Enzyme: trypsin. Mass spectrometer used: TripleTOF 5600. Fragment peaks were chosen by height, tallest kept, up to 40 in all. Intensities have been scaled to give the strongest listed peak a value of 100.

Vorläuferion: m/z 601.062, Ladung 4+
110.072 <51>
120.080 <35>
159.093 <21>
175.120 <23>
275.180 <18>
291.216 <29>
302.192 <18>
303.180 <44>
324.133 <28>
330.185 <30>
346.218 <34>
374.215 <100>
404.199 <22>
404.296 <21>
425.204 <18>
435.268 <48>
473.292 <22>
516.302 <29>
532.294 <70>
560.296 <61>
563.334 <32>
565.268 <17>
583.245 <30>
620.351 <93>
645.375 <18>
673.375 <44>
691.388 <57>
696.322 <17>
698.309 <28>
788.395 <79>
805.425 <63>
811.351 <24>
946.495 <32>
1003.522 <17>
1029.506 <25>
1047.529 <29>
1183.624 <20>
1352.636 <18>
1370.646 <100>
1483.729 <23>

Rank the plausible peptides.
{"(+144.10)-GTAWLDTGTHADLLNAGQFIR": "99%"}

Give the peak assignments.
imm(H) at 110.07, imm(F) at 120.08, imm(W) at 159.09, y1 at 175.12, a2 at 275.18, b2 at 303.18, a3 at 346.22, b3 at 374.22, y3 at 435.27, y9^2+ at 516.30, b4 at 560.30, y4 at 563.33, y5 at 620.35, b5 at 673.38, y6 at 691.39, b6 at 788.40, y7 at 805.43, b9-H2O at 1029.51, b9 at 1047.53, b12-H2O at 1352.64, b12 at 1370.65, b13 at 1483.73

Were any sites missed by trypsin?
None.

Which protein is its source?
Glucose-1-phosphate thymidylyltransferase (rfbA, A0A2W1K1N4), residues 220 to 240 (shared; other genes: 1).

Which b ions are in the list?
b2, b3, b4, b5, b6, b9, b12 and b13.

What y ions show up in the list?
y1, y3, y4, y5, y6, y7 and y9.